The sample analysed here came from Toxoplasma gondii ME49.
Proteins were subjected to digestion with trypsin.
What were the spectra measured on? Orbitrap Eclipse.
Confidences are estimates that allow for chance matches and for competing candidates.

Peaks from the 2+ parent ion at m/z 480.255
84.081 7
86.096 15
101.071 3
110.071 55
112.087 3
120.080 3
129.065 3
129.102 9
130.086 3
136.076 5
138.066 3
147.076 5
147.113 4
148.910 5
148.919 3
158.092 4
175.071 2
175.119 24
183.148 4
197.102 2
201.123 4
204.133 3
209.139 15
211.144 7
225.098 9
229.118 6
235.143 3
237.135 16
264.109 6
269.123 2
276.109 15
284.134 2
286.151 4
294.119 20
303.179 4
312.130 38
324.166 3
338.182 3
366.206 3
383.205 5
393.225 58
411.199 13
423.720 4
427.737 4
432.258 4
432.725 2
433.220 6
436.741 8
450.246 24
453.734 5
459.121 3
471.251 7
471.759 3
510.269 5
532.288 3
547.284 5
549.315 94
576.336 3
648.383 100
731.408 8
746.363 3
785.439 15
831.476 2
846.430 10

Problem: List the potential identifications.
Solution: SSHVVFQR
Posterior probability: 0.99
Runners-up: none

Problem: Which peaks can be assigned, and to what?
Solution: 101.07 imm. Q, 110.07 imm. H, 112.09 imm. R-NH3, 120.08 imm. F, 147.08 a2, 158.09 y1-NH3, 175.07 b2, 175.12 y1, 197.10 SH-CO internal, 209.14 HV-CO internal, 225.10 SH internal, 237.14 HV internal, 284.13 a3, 286.15 y2-NH3, 294.12 b3-H2O, 303.18 y2, 312.13 b3, 324.17 SHV internal, 383.21 a4, 393.23 y6²⁺, 411.20 b4, 427.74 y7-H2O²⁺, 433.22 y3-NH3, 436.74 y7²⁺, 450.25 y3, 471.25 p-H2O²⁺, 510.27 b5, 532.29 y4-NH3, 549.32 y4, 648.38 y5, 785.44 y6
Likely also present: IDALDKER, charge 2, m/z 480.26; its peaks: 229.12 b2, 432.26 y3, 547.28 y4, 731.41 y6, 846.43 y7